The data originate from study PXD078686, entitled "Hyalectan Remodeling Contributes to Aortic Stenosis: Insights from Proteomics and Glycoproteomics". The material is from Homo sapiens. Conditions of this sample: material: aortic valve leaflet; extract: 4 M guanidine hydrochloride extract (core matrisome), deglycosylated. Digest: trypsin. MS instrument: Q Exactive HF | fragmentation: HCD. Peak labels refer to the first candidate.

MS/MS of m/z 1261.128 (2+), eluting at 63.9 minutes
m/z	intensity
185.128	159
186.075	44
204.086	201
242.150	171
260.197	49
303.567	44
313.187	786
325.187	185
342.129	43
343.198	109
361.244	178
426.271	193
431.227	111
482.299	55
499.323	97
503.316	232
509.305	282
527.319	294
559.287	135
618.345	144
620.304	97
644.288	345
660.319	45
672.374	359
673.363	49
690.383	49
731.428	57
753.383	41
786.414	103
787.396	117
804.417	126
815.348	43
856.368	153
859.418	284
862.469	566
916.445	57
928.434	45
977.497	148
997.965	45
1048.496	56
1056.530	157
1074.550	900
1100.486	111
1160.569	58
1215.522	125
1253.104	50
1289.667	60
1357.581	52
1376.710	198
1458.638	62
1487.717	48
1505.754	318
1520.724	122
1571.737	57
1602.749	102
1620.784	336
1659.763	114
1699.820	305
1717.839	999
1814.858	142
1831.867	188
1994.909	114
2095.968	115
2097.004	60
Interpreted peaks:
b2	185.128
int. IQ	242.150
y2	260.197
b3	313.187
int. QLT-H2O	325.187
int. PDE	342.129
int. QLT	343.198
y3	361.244
b4	426.271
a5	499.323
y5	503.316
b5-H2O	509.305
b5	527.319
y6	618.345
int. PDESSK	644.288
b6-H2O	672.374
b6-NH3	673.363
b6	690.383
y7	731.428
y14 2+	753.383
b7-H2O	786.414
b7-NH3	787.396
b7	804.417
y16 2+	859.418
y8	862.469
y17 2+	916.445
y9	977.497
y18 2+	997.965
y19 2+	1048.496
y10-H2O	1056.530
y10	1074.550
y12	1289.667
y13	1376.710
y14	1505.754
y15-H2O	1602.749
y15	1620.784
y16-H2O	1699.820
y16	1717.839
y17-NH3	1814.858
y17	1831.867
y19	2095.968
Peptide: AIQLTYNPDESSKPN[Deamidated]MIDAATLK
Confidence in the match: almost certain
Modifications: deamidation on N15 | Calculated mass: 2520.2418 Da | Intensity explained: 82% | Bond coverage: 18 of 22 | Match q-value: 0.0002 | Source protein: Fibrinogen gamma chain (FGG, P02679) | Location: 89-111 | Taxon: Homo sapiens | Measured neutral mass: 2520.241 Da | Order not shown by the fragments: A1-I2, S12-K13, L22-K23